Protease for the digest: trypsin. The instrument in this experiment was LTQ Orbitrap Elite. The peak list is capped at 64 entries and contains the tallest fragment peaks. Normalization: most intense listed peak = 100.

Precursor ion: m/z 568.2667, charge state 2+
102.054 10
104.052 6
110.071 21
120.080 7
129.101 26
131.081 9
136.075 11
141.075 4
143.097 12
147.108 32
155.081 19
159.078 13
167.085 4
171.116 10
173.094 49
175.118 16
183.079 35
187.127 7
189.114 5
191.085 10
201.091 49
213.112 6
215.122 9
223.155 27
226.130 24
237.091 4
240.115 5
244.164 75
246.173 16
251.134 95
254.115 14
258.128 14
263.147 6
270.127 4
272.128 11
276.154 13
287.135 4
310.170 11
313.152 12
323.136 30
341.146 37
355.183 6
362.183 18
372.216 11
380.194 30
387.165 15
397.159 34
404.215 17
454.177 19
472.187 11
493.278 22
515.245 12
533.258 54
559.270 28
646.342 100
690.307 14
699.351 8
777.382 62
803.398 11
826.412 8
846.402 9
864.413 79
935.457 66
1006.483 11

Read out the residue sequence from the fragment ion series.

The precursor at m/z 568.2667 with charge 2+ has a neutral mass of 1134.519 Da.

Beginning at water plus a proton (19.018), read the y ions from the C-terminus:
y2 276.154: +257.136 = maybe A + W, or E + K, or R + T; order not shown
y3 404.215: +128.061 = Q
y4 533.258: +129.043 = E
y5 646.342: +113.084 = L/I
y6 777.382: +131.040 = M
y7 864.413: +87.031 = S
y8 935.457: +71.044 = A
y9 1006.483: +71.026 = A
MH+ exceeds the last y ion by 129.04, corresponding to E

b-ion ladder, read starting at the N-terminus, from a single proton (1.007):
b2 201.091: +200.084 = maybe A + E; order not shown
b3 272.128: +71.037 = A

What the steps support is EAASMLEQ(257.136 Da); they leave the rest open. Leu and Ile weigh the same, so both are written L.

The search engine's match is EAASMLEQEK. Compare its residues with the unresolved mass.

- EK: calculated 257.138, observed 257.136
Total: 1134.523 Da calculated, 1134.519 Da from the precursor.

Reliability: confident
Fragment annotation:
102.05 a1
104.05 immonium M
129.10 y1-H2O
131.08 internal-AS-CO
159.08 internal-AS
173.09 a2
183.08 b2-H2O
201.09 b2
254.12 b3-H2O
272.13 b3
276.15 y2
341.15 b4-H2O
380.19 y6-H2O²⁺
404.22 y3
472.19 b5-H2O
515.25 y4-H2O
533.26 y4
559.27 parent-H2O²⁺
646.34 y5
777.38 y6
846.40 y7-H2O
864.41 y7
935.46 y8
1006.48 y9